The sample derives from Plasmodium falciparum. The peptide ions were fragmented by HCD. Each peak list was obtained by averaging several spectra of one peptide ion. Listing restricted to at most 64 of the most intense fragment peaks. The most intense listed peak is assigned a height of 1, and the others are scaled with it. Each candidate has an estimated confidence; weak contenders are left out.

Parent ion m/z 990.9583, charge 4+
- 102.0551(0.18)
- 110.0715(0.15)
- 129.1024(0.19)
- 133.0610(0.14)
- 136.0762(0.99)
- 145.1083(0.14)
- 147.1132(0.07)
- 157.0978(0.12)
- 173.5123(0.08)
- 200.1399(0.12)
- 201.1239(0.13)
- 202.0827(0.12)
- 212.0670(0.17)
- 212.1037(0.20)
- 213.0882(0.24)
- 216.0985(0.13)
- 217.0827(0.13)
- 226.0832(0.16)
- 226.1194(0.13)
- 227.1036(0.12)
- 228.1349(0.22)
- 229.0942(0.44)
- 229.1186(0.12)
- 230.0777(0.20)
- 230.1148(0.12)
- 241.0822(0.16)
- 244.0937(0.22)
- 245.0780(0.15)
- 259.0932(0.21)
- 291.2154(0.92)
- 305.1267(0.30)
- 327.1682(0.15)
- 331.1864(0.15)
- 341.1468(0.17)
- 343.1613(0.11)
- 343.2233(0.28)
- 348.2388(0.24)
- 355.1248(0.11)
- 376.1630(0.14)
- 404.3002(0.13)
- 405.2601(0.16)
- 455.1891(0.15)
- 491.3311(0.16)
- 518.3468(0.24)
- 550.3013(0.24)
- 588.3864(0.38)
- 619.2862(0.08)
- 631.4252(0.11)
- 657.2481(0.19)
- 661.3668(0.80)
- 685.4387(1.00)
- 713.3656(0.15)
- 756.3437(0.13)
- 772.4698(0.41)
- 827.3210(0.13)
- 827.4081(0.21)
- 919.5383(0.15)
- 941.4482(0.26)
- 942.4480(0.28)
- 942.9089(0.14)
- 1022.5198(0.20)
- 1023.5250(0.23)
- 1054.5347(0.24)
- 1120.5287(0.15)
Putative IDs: {"(itraq4)-IYEYNNINNNC(cam)SDIPGGENSDTSYYFSPPSIK(itraq4)": "90%"}
Mods: an iTRAQ 4-plex tag on the N-terminus, carbamidomethylation on C11 and an iTRAQ 4-plex tag on K32
Molecular formula: C168[13C]6H254N42[15N]2O60S
Share of listed intensity explained: 49%
Species: Plasmodium falciparum
Order not fixed by the main ion series: I1-E3, N8-Y25
Peak identities:
- 102.0551(0.18) [imm E]
- 110.0715(0.15) [none]
- 129.1024(0.19) [none]
- 133.0610(0.14) [none]
- 136.0762(0.99) [imm Y]
- 145.1083(0.14) [cleaved tag]
- 147.1132(0.07) [none]
- 157.0978(0.12) [none]
- 173.5123(0.08) [none]
- 200.1399(0.12) [none]
- 201.1239(0.13) [none]
- 202.0827(0.12) [none]
- 212.0670(0.17) [none]
- 212.1037(0.20) [PGG internal]
- 213.0882(0.24) [none]
- 216.0985(0.13) [none]
- 217.0827(0.13) [none]
- 226.0832(0.16) [GGE-H2O internal]
- 226.1194(0.13) [none]
- 227.1036(0.12) [none]
- 228.1349(0.22) [none]
- 229.0942(0.44) [none]
- 229.1186(0.12) [none]
- 230.0777(0.20) [none]
- 230.1148(0.12) [none]
- 241.0822(0.16) [none]
- 244.0937(0.22) [GGE internal]
- 245.0780(0.15) [none]
- 259.0932(0.21) [none]
- 291.2154(0.92) [y_1]
- 305.1267(0.30) [none]
- 327.1682(0.15) [none]
- 331.1864(0.15) [none]
- 341.1468(0.17) [PGGE internal]
- 343.1613(0.11) [none]
- 343.2233(0.28) [y_5^2+]
- 348.2388(0.24) [none]
- 355.1248(0.11) [none]
- 376.1630(0.14) [none]
- 404.3002(0.13) [y_2]
- 405.2601(0.16) [none]
- 455.1891(0.15) [PGGEN internal]
- 491.3311(0.16) [y_3]
- 518.3468(0.24) [none]
- 550.3013(0.24) [b_3]
- 588.3864(0.38) [y_4]
- 619.2862(0.08) [none]
- 631.4252(0.11) [none]
- 657.2481(0.19) [none]
- 661.3668(0.80) [none]
- 685.4387(1.00) [y_5]
- 713.3656(0.15) [b_4]
- 756.3437(0.13) [none]
- 772.4698(0.41) [y_6]
- 827.3210(0.13) [none]
- 827.4081(0.21) [b_5]
- 919.5383(0.15) [y_7]
- 941.4482(0.26) [b_6]
- 942.4480(0.28) [b_6 iso1]
- 942.9089(0.14) [none]
- 1022.5198(0.20) [none]
- 1023.5250(0.23) [none]
- 1054.5347(0.24) [b_7]
- 1120.5287(0.15) [none]